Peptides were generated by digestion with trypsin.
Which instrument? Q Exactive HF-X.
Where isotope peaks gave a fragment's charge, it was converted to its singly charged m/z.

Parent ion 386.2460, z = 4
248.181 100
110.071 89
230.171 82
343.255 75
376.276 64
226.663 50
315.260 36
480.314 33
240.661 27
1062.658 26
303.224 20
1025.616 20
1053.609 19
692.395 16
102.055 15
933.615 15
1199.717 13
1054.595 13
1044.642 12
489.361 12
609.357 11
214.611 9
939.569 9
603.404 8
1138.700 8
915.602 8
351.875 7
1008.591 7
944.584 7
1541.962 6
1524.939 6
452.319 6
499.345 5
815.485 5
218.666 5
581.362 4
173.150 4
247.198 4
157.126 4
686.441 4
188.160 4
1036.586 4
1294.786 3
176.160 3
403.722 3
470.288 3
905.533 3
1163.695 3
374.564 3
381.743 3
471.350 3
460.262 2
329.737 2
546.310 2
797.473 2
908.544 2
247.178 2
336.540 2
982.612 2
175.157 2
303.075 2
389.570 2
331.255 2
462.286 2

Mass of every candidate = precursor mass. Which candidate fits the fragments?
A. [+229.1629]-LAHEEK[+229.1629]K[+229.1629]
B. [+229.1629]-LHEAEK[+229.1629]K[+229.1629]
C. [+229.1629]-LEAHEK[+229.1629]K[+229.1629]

The answer is B.

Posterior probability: 0.90
Peaks accounted for:
  102.06 imm E
  110.07 imm H
  230.17 whole tag
  240.66 b2++
  315.26 a1
  343.26 b1
  376.28 y1
  381.74 p-H2O++++
  389.57 b6+++
  452.32 a2
  480.31 b2
  581.36 a3
  609.36 b3
  915.60 y4-H2O
  933.62 y4
  1044.64 y5-H2O
  1062.66 y5
  1199.72 y6
  1541.96 p